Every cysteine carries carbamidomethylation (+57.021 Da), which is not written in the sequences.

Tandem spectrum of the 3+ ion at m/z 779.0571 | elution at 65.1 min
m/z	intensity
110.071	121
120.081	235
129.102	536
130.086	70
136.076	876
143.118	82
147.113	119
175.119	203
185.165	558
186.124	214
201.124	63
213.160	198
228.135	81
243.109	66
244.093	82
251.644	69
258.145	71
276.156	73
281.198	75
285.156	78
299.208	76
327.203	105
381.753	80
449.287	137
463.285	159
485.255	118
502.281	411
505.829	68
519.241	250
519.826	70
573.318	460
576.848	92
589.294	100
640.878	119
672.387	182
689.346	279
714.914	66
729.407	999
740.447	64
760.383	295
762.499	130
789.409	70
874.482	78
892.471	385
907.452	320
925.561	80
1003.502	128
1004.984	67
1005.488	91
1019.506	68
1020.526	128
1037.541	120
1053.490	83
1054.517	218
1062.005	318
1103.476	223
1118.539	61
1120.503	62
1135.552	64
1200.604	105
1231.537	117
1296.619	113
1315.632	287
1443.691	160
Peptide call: VINYLRDYYDQYGVAPMVR
P(correct): 99%
PTMs: none
Calculated mass: 2334.1467 Da
Intensity explained: 57%
Cleavages seen: 13 of 18
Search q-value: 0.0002
Order taken from the database: Y4-D7, P16-V18
Fragment ions: {"136.076": "imm(Y)", "175.119": "y1+", "185.165": "a2+", "213.160": "b2+", "228.135": "int. IN", "244.093": "int. DQ", "251.644": "y4++", "299.208": "a3+", "327.203": "b3+", "485.255": "y4-NH3+", "502.281": "y4+", "573.318": "y5+", "672.387": "y6+", "729.407": "y7+", "874.482": "b7+", "892.471": "y8+", "1003.502": "y9-NH3+", "1004.984": "y16++", "1005.488": "y16++ M+1", "1020.526": "y9+", "1037.541": "b8+", "1053.490": "y17-NH3++", "1062.005": "y17++", "1118.539": "y18++", "1135.552": "y10+", "1200.604": "b9+", "1315.632": "b10+", "1443.691": "b11+"}
Probably co-isolated: GKLKVVHYINQFFAGIGGEEK, 3+, precursor 778.76. Ions: y1+ 147.113, b2+ 186.124, y2+ 276.156, y5+ 519.241, y7+ 689.346, y8+ 760.383, b7+ 762.499, y9+ 907.452, b8+ 925.561, y10+ 1054.517, y12+ 1296.619

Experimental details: Peptides were generated by digestion with trypsin. The instrument in this experiment was Orbitrap Exploris 480; ions were fragmented by HCD.